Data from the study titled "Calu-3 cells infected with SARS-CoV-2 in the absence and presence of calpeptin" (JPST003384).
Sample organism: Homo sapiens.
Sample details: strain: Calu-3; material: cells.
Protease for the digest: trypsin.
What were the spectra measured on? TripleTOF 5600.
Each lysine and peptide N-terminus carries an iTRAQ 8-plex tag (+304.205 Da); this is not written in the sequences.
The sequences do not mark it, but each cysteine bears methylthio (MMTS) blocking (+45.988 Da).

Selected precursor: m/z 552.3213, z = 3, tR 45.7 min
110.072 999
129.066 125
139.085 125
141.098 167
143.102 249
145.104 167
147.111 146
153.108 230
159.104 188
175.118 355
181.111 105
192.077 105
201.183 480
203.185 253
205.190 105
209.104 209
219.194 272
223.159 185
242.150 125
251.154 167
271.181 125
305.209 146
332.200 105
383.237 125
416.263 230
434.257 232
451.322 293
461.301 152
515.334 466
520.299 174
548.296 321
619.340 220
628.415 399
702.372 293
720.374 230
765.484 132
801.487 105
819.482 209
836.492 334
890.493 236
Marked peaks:
imm H: 110.072
y5+: 515.334
y6+: 628.415
y1+: 175.118
b2+: 548.296
b4-H2O+: 702.372
b6+: 890.493
b1+: 434.257
b4+: 720.374
y4+: 416.263
b3+: 619.340
int AH: 209.104
y8-NH3+: 819.482
a2+: 520.299
y7+: 765.484
int GA: 129.066
int GAL: 242.150
y2-NH3+: 271.181
y7++: 383.237
int AH-CO: 181.111
Sequences that fit:
1. ENATVAHLVGALR, probability 99%
Modified residues: only the fixed ones
Formula: C65[13C]7H123N22[15N]O21
Explained intensity: 57%
Bonds covered: 9 of 12
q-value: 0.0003
Species: Homo sapiens
Order not shown by the fragments: V5-A6, G10-L12